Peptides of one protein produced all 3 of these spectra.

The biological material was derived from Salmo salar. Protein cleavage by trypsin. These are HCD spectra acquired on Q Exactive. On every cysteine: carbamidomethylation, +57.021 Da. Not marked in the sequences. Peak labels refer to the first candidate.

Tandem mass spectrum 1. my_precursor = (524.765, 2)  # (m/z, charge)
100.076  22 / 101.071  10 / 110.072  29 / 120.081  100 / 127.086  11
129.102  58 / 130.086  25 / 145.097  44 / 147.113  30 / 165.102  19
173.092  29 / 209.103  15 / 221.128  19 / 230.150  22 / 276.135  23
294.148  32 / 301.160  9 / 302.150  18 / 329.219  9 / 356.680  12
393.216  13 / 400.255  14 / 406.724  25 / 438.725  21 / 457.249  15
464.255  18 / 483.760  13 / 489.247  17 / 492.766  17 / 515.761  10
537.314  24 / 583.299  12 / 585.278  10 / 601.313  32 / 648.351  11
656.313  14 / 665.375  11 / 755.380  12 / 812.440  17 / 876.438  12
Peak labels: y1+ 147.113; y2+ 294.148; y3+ 393.216; y4+ 464.255; y5+ 601.313; y5++ 301.160; y7+ 876.438; y7++ 438.725; y8++ 489.247; b2+ 173.092; b5+ 585.278; b6+ 656.313; b7+ 755.380; y1-H2O+ 129.102; y1-NH3+ 130.086; y2-CH4SO+ 230.150; y2-H2O+ 276.135; y3-CH4SO+ 329.219; y4-CH4SO+ 400.255; y5-CH4SO+ 537.314; y6-CH4SO+ 665.375; y6-NH3++ 356.680; y7-CH4SO+ 812.440; y7-CH4SO++ 406.724; y8-CH4SO++ 457.249; b3-H2O+ 302.150; a2+ 145.097; precursor-CH4SO++ 492.766; precursor-H2O++ 515.761; HA internal 209.103; immonium Q 101.071; immonium H 110.072; immonium F 120.081
Top hit: ATFQHAVM[Oxidation]K 0.99

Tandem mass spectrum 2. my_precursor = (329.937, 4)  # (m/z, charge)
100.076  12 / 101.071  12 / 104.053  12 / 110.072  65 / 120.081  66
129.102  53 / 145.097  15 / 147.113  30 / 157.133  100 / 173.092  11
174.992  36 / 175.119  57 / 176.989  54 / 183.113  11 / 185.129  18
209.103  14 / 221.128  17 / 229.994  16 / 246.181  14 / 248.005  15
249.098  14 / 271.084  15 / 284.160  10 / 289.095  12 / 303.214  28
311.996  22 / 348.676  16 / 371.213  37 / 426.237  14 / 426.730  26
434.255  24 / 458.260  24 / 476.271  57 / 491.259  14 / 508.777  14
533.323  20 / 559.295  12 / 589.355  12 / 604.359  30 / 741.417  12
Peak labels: y1+ 175.119; y2+ 303.214; y3+ 434.255; y4+ 533.323; y5+ 604.359; y6+ 741.417; y6++ 371.213; y8++ 508.777; y9++ 559.295; y7-NH3++ 426.730; b2-NH3+ 183.113; b3-NH3+ 284.160; b6-NH3++ 348.676; AT-CO internal 145.097; AT internal 173.092; HA internal 209.103; immonium Q 101.071; immonium M 104.053; immonium H 110.072; immonium F 120.081
Top hit: KATFQHAVMKR 0.99

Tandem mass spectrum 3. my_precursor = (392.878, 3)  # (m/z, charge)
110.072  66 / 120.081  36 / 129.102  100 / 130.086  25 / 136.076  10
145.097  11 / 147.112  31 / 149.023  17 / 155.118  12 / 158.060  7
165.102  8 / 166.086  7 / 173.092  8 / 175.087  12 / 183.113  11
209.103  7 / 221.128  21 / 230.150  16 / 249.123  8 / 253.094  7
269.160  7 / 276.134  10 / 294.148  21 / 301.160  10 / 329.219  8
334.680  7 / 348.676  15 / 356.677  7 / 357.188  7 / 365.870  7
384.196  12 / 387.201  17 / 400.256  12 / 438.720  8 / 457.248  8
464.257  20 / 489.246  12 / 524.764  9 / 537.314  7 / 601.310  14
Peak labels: y1+ 147.112; y2+ 294.148; y4+ 464.257; y5+ 601.310; y5++ 301.160; y7++ 438.720; y8++ 489.246; y9++ 524.764; b6++ 357.188; y1-H2O+ 129.102; y1-NH3+ 130.086; y2-CH4SO+ 230.150; y3-CH4SO+ 329.219; y4-CH4SO+ 400.256; y5-CH4SO+ 537.314; y5-CH4SO++ 269.160; y6-NH3++ 356.677; y8-CH4SO++ 457.248; b2-NH3+ 183.113; b6-NH3++ 348.676; b7-NH3++ 384.196; precursor-NH3+++ 387.201; AT-CO internal 145.097; AT internal 173.092; HA internal 209.103; TF-CO internal 221.128; TF internal 249.123; FQ internal 276.134; immonium H 110.072; immonium F 120.081
Top hit: KATFQHAVM[Oxidation]K 0.99

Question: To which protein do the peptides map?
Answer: Albumin 1 (alb1, P21848).

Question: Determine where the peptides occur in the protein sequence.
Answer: KATFQHAVMK (200-209), KATFQHAVMKR (200-210), ATFQHAVMK (201-209).

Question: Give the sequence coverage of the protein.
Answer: Of 608 residues, they cover 11 (2%).